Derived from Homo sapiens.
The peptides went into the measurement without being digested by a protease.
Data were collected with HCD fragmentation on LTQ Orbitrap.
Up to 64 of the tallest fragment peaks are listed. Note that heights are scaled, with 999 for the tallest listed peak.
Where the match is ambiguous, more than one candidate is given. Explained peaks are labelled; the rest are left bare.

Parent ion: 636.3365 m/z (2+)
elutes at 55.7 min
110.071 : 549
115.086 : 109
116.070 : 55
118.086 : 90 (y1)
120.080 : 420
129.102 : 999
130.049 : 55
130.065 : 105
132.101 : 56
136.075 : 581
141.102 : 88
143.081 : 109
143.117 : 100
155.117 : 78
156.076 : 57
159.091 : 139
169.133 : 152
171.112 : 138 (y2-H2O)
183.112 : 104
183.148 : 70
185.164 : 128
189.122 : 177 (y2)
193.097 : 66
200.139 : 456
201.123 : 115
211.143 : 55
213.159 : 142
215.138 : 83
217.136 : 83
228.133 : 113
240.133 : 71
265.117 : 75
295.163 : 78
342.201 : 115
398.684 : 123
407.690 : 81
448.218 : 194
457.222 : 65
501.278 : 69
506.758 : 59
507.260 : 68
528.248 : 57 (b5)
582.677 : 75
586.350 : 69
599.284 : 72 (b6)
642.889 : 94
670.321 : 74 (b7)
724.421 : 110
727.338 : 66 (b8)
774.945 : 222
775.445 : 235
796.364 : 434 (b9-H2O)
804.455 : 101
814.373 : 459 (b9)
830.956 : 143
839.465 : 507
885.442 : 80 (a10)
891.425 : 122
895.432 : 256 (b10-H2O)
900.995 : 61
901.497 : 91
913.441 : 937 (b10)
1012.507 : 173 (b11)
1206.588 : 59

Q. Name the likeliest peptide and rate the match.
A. PPSM(ox)VAAGSVVAAV
Confidence: very strong, 99%
Other candidates: none found

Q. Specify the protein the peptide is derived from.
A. G1/S-specific cyclin-D1 (CCND1, P24385), residues 199 to 212.

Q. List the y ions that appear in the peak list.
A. y1 and y2.

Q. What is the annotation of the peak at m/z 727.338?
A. m/z 727.338 is assigned as b8, that is, the first 8 residues (PPSMVAAG), charge 1+.

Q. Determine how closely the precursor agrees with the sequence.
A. Calculated m/z: 636.3368; error: -0.5 ppm.